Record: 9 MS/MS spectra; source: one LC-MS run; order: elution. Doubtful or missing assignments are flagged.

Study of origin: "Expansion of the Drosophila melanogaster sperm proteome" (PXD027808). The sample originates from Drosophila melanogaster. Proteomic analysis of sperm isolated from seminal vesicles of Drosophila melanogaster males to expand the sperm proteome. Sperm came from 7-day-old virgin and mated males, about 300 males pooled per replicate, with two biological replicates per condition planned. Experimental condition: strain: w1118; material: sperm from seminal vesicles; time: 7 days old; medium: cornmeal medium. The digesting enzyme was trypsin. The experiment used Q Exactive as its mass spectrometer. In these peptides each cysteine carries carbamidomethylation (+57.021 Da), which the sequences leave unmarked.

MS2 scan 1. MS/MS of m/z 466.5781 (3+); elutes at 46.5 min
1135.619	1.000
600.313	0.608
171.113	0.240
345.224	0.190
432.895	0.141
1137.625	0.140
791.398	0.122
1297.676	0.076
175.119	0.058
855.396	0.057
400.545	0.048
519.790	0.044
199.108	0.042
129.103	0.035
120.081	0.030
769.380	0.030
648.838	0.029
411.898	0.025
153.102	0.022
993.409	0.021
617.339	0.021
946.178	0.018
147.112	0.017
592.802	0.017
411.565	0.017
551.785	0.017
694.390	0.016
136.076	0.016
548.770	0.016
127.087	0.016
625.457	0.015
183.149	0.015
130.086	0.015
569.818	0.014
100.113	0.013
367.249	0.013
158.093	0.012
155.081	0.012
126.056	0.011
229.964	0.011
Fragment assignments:
  158.093 y1-NH3+
  171.113 a2+
  175.119 y1+
  199.108 b2+
  345.224 y3+
  400.545 y10+++
  432.895 y11+++
  519.790 y9-CH4SO++
  551.785 y9++
  600.313 y10++
  648.838 y11++
  769.380 y7-CH4SO+
  1135.619 y10-CH4SO+
Assignment: TPPIRPM(ox)EN(deam)GLR (confidence 80%); or anything else (confidence 20%)
Measured neutral mass: 1396.712 Da

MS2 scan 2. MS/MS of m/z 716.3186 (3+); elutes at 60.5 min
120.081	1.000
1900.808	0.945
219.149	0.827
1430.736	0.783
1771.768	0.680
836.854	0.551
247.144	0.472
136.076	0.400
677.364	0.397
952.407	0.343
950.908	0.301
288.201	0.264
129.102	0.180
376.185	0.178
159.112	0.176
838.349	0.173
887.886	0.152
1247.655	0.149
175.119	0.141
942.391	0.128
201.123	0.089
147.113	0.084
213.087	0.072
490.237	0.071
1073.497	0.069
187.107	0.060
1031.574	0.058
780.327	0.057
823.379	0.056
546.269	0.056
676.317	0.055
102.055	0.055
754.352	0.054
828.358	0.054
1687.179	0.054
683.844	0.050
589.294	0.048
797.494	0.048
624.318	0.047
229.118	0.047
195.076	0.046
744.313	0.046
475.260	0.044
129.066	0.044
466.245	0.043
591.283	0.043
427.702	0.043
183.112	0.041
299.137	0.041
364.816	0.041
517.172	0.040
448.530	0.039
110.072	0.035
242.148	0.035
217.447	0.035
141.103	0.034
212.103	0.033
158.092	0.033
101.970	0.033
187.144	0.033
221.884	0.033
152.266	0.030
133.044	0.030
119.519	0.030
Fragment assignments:
  102.055 imm E
  120.081 imm F
  133.044 imm C(cam)
  136.076 imm Y
  158.092 y1-NH3+
  175.119 y1+
  201.123 internal-VE-CO
  212.103 internal-NP
  219.149 a2+
  229.118 internal-VE
  247.144 b2+
  288.201 y2+
  299.137 internal-PSN
  376.185 b3+
  475.260 b4+
  589.294 b5+
  677.364 y5+
  744.313 y12++
  836.854 y14++
  942.391 y16-NH3++
  950.908 y16++
  1771.768 y15+
  1900.808 y16+
Assignment: FVEVNAECSPSNNPYEIR with a sodium ion in place of a proton (+21.982 Da) (unlocalised) (confidence 40%); or anything else (confidence 60%)
Measured neutral mass: 2145.934 Da

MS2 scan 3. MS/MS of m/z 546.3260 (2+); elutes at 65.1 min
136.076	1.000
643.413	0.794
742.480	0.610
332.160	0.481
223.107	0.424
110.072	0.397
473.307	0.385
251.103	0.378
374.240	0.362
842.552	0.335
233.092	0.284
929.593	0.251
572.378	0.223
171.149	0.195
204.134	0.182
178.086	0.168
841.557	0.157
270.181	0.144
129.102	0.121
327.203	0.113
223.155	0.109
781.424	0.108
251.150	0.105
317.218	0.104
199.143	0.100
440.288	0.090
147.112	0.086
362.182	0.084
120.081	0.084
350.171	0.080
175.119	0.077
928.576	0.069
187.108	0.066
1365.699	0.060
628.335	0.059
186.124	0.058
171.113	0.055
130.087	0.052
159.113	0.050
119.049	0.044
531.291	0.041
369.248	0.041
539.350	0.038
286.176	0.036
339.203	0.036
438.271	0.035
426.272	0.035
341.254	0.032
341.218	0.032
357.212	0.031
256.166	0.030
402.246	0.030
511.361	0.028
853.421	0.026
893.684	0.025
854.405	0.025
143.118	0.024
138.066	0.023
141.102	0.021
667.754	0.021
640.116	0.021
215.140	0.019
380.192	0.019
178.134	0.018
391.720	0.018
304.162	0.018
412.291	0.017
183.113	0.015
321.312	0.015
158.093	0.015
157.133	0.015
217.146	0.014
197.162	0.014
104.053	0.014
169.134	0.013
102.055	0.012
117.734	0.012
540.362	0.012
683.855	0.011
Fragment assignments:
  129.102 y1-H2O+
  130.087 y1-NH3+
  136.076 imm Y
  143.118 internal-VA-CO
  147.112 y1+
  171.113 internal-VA
  171.149 internal-VV-CO
  186.124 y2-H2O+
  187.108 y2-NH3+
  199.143 internal-VV
  204.134 y2+
  223.107 a2+
  233.092 b2-H2O+
  251.103 b2+
  256.166 internal-VVG
  270.181 internal-VVA
  286.176 internal-SVV
  317.218 y3+
  327.203 internal-AVVG
  332.160 b3-H2O+
  350.171 b3+
  357.212 y4-NH3+
  369.248 internal-VVAV
  374.240 y4+
  473.307 y5+
  572.378 y6+
  643.413 y7+
  742.480 y8+
  841.557 y9+
  928.576 y10+
Assignment: YSVVAVVGLGK (confidence 99%)
Explained intensity: 71%; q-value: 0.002; Measured neutral mass: 1090.637 Da

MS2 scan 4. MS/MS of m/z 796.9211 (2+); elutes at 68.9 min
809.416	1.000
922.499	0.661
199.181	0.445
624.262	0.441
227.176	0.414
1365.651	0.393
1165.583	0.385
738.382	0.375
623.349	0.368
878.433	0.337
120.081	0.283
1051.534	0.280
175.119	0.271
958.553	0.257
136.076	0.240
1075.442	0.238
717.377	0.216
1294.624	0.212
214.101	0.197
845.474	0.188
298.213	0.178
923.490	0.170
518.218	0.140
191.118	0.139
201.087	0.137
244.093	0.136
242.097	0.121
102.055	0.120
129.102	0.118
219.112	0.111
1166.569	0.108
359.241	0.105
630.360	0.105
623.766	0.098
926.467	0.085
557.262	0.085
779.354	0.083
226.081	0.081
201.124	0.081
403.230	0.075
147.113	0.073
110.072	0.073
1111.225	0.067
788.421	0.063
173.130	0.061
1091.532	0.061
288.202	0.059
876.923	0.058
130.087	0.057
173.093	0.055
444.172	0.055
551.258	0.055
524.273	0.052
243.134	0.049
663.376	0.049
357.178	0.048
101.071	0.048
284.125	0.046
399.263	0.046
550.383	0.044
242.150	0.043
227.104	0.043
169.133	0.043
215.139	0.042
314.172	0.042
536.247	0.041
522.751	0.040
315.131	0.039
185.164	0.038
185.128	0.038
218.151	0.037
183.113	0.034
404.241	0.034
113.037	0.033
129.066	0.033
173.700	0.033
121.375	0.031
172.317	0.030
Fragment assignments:
  102.055 imm E
  136.076 imm Y
  173.093 internal-AE-CO
  175.119 y1+
  185.128 internal-LA
  199.181 a2+
  201.087 internal-AE
  215.139 internal-EL-CO
  226.081 internal-EN-H2O
  227.176 b2+
  243.134 internal-EL
  244.093 internal-EN
  288.202 y2+
  298.213 b3+
  314.172 internal-LAE
  315.131 internal-AEN
  357.178 internal-NEL
  359.241 y3+
  444.172 internal-AENE
  524.273 b5-NH3+
  623.349 y5+
  738.382 y6+
  809.416 y7+
  922.499 y8+
  1051.534 y9+
  1165.583 y10+
  1294.624 y11+
  1365.651 y12+
Assignment: LLAENELADTYAIR with an M+1 precursor (confidence 99%)
Explained intensity: 56%; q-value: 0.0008; Measured neutral mass: 1591.828 Da (M+1 peak)

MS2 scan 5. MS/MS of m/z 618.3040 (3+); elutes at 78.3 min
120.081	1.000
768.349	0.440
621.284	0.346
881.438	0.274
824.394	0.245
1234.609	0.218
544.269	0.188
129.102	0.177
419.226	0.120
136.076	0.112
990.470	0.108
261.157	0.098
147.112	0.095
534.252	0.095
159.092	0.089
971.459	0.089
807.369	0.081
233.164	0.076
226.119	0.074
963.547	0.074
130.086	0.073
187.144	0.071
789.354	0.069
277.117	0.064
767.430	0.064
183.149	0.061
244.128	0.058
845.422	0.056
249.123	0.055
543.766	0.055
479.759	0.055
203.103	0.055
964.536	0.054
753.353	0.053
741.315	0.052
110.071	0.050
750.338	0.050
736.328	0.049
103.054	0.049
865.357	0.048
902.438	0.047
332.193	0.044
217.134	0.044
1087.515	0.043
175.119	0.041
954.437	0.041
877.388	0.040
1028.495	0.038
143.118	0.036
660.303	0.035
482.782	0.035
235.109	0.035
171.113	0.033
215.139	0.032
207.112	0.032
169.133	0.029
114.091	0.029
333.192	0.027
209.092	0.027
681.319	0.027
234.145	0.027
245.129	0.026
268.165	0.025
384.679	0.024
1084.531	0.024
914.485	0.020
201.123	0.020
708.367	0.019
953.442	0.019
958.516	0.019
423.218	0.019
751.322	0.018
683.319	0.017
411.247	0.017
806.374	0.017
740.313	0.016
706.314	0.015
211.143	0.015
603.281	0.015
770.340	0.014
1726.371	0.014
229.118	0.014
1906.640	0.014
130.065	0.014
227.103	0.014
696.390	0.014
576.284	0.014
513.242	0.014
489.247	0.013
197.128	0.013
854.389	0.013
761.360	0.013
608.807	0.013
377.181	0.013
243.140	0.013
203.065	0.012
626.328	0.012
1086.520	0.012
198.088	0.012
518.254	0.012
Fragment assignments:
  120.081 imm F
  129.102 y1-H2O+
  130.086 y1-NH3+
  147.112 y1+
  203.065 internal-SD
  207.112 internal-FS-CO
  226.119 b2-H2O+
  227.103 b2-NH3+
  235.109 internal-FS
  244.128 b2+
  249.123 internal-FT
  261.157 y2+
  332.193 y3+
  377.181 b6++
  384.679 y7++
  419.226 y4+
  534.252 y5+
  603.281 y6-H2O+
  621.284 y6+
  736.328 b6-NH3+
  750.338 y7-H2O+
  751.322 y7-NH3+
  753.353 b6+
  768.349 y7+
  806.374 b7-H2O+
  807.369 b7-NH3+
  824.394 b7+
  881.438 y8+
  953.442 b8-H2O+
  954.437 b8-NH3+
  971.459 b8+
  1028.495 y9+
  1084.531 b9+
Assignment: DKFFTNAFLFSDSANK with an M+1 precursor (confidence 99%)
Explained intensity: 59%; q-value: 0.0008; Measured neutral mass: 1851.890 Da (M+1 peak)

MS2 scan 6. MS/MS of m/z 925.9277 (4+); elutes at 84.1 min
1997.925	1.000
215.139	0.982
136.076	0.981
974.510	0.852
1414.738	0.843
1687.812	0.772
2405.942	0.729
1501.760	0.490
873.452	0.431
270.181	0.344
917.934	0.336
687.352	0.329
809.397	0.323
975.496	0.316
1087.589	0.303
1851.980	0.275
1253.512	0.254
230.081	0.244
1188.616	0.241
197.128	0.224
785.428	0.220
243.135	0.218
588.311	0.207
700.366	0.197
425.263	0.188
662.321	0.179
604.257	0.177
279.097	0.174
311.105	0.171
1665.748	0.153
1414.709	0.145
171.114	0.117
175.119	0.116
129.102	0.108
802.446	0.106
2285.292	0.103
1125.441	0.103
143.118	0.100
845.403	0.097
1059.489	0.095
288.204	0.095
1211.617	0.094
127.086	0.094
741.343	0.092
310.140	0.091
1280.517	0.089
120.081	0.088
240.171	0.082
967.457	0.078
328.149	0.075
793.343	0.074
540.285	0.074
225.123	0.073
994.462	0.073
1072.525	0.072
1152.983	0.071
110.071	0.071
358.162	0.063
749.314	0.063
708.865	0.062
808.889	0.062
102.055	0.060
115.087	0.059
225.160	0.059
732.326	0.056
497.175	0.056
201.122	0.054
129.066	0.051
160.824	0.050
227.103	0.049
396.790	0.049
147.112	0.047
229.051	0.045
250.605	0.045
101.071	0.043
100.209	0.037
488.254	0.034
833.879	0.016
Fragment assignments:
  102.055 a1+
  110.071 imm H
  120.081 imm F
  136.076 imm Y
  175.119 y1+
  201.122 internal-SI
  215.139 a2+
  225.123 b2-H2O+
  227.103 internal-PE
  243.135 b2+
  279.097 internal-YD
  288.204 y2+
  310.140 internal-PET-H2O
  311.105 internal-YM(ox)
  328.149 internal-PET
  425.263 y3+
  540.285 y4+
  604.257 b5-H2O+
  687.352 y5+
  793.343 b14-H2O++
  808.889 y14++
  809.397 y14++ isotope
  873.452 y7+
  917.934 y16++
  974.510 y8+
  1087.589 y9+
  1188.616 y10+
  1414.738 y12+
  1501.760 y13+
  1687.812 y15+
  1997.925 y17+
Assignment: EIYDTYGYHSSISSVYM(ox)ADSPETITSVFDHLR with an M+1 precursor (confidence 99%)
Explained intensity: 62%; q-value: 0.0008; Measured neutral mass: 3699.682 Da (M+1 peak)

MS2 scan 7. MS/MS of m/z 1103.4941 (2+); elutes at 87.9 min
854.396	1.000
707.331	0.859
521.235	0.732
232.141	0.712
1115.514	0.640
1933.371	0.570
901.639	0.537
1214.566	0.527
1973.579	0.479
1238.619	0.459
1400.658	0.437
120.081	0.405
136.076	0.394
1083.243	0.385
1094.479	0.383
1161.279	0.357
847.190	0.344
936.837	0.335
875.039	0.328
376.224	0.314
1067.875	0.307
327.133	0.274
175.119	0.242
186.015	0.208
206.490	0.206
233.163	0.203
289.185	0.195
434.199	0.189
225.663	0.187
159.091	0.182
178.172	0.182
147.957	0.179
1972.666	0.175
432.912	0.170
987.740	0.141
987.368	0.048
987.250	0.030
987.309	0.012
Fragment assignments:
  120.081 imm F
  159.091 imm W
  175.119 y1+
  232.141 y2+
  434.199 y4+
  521.235 y5+
  707.331 y7+
  854.396 y8+
  1094.479 precursor-NH3++
  1115.514 y10+
  1214.566 y11+
  1400.658 y13+
Assignment: WGLDM(ox)ADGEVNFFSVSSDGR with an M+1 precursor (confidence 80%); or W(ox)GLDMADGEVNFFSVSSDGR with an M+1 precursor (confidence 10%)
Measured neutral mass: 2204.974 Da (M+1 peak)

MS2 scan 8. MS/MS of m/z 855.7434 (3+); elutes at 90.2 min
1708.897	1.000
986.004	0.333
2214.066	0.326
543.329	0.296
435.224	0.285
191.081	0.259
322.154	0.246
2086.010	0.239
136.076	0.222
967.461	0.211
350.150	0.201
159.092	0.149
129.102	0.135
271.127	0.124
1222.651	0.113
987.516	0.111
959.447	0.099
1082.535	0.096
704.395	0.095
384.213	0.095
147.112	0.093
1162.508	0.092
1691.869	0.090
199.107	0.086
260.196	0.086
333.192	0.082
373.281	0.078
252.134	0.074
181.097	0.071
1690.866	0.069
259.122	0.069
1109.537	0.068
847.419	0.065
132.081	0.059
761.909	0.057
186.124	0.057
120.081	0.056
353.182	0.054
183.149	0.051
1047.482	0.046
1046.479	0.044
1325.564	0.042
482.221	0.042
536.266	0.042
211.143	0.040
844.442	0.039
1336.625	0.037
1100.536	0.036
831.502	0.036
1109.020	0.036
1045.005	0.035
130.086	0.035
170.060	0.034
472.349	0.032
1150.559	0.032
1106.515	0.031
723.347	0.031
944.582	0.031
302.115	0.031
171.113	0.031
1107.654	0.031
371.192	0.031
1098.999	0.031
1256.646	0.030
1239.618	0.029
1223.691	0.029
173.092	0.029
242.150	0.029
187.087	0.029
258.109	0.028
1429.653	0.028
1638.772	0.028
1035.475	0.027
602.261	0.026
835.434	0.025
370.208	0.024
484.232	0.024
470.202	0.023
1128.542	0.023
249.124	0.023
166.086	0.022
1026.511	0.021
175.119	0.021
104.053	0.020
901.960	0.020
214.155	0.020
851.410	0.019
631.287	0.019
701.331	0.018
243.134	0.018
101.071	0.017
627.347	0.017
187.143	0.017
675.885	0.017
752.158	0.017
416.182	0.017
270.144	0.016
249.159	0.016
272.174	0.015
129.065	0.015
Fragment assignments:
  120.081 imm F
  129.102 y1-H2O+
  130.086 y1-NH3+
  136.076 imm Y
  147.112 y1+
  159.092 imm W
  322.154 a2+
  333.192 y2+
  350.150 b2+
  543.329 y4+
  835.434 y14-H2O++
  844.442 y14++
  901.960 y15++
  986.004 y17++
  2086.010 y18+
Assignment: YWEDPADEFREGEGNLLPLWK with an M+1 precursor (confidence 90%)
Explained intensity: 28%; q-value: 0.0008; Measured neutral mass: 2564.208 Da (M+1 peak)

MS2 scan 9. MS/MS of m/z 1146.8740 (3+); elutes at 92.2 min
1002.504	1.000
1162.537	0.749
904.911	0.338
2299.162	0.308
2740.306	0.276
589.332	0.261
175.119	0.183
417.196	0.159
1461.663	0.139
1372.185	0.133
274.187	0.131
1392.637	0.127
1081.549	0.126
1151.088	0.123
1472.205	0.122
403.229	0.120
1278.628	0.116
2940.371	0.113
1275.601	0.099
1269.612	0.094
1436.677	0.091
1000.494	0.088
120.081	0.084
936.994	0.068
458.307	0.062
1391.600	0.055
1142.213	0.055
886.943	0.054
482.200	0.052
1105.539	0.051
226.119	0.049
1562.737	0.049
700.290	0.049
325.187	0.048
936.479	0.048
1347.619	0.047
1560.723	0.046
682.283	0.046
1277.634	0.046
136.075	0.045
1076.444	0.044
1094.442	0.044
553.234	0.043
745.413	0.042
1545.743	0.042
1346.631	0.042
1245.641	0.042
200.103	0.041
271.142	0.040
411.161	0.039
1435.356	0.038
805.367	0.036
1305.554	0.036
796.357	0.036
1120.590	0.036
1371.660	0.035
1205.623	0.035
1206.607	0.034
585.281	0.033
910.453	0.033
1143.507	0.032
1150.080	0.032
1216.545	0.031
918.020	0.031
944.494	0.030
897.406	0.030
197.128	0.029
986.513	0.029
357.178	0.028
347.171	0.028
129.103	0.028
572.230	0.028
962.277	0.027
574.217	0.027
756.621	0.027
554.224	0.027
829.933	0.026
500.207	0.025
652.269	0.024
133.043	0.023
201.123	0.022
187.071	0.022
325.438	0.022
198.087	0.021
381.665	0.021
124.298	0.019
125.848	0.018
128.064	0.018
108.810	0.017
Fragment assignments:
  120.081 imm F
  133.043 imm C(cam)
  175.119 y1+
  187.071 internal-DA
  200.103 internal-AQ
  201.123 b2+
  274.187 y2+
  347.171 internal-FAQ
  357.178 internal-AVDA
  403.229 y3+
  589.332 y5+
  745.413 y7+
  796.357 b8-NH3+
  1002.504 y9+
  1162.537 y10+
  1275.601 y11+
  1346.631 y12+
  1461.663 y13+
  1560.723 y14+
Assignment: LSDSPANQM(ox)TPTIFAQSAVDALCPCGVSVEVR with an M+2 precursor (confidence 35%); or LSDSPAN(deam)QM(ox)TPTIFAQSAVDALCPCGVSVEVR with an M+1 precursor (confidence 30%); or LSDSPANQM(ox)TPTIFAQ(deam)SAVDALCPCGVSVEVR with an M+1 precursor (confidence 15%); or LSDSPANQ(deam)M(ox)TPTIFAQSAVDALCPCGVSVEVR with an M+1 precursor (confidence 10%); or anything else (confidence 10%)
Measured neutral mass: 3437.600 Da (M+2 peak)